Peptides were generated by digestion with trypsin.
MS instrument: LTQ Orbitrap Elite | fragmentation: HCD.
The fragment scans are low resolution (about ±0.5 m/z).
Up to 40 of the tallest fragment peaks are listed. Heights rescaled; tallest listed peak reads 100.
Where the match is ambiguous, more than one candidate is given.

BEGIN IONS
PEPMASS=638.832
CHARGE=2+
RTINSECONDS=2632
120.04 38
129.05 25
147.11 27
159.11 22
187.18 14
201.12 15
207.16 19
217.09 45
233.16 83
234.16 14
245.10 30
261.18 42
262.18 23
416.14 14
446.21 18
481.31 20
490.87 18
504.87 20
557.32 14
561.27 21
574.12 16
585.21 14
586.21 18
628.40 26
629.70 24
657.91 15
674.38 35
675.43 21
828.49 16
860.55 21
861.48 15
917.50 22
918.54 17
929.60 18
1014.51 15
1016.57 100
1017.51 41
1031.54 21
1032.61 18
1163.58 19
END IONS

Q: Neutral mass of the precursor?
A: Taking the proton mass 1.00728 off the m/z and then multiplying by 2 gives 1275.649 Da.

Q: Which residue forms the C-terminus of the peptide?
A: Lysine [K].

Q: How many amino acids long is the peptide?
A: Length: 11 residues.

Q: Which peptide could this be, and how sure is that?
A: IFSTSLFGYNK, probability 99%

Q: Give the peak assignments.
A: 1016.57 y9, 233.16 a2, 261.18 y2 or b2, 1017.51 y9 M+1, 120.04 Imm-F, 147.11 y1, 628.40 y5, 129.05 y1-18, 629.70 precursor-18(2+), 481.31 y4, 1163.58 y10, 929.60 y8, 828.49 y7

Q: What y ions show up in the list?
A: y1, y4, y5, y7, y8, y9 and y10.